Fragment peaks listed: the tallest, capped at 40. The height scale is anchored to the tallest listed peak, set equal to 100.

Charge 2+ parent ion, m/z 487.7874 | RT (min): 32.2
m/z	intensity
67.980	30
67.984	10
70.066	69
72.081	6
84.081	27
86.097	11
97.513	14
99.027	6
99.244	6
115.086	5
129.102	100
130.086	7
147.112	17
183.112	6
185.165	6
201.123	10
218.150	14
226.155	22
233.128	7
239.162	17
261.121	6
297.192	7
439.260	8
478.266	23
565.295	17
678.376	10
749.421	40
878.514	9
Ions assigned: 147.112 = y1 +K | 218.150 = y2 +A | 478.266 = y4 +PY | 565.295 = y5 +S | 678.376 = y6 +L | 749.421 = y7 +A | 439.260 = y8(2+) +K | 226.155 = b2 +PK | 297.192 = b3 +A | 129.102 = y1-18 | 130.086 = y1-17 | 201.123 = y2-17 | 233.128 = internal PY-28 | 261.121 = internal PY | 70.066 = Imm-P | 84.081 = Imm-K-17 | 86.097 = Imm-L/I
Possible identities:
- PKALSPYAK - near certain, 99%
Chemical formula: C46H75N11O12
Matched intensity: 77%
Bond coverage: 7 of 8
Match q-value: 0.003
Precursor neutral mass: 973.560 Da
Peptide ends: one end was not made by the enzyme
Stretches of unproven order: P6-Y7

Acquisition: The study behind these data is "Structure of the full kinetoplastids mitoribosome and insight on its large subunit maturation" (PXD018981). Organisms in this study: Leishmania tarentolae and Trypanosoma cruzi cruzi. The digestion used trypsin. The experiment used Q Exactive as its mass spectrometer.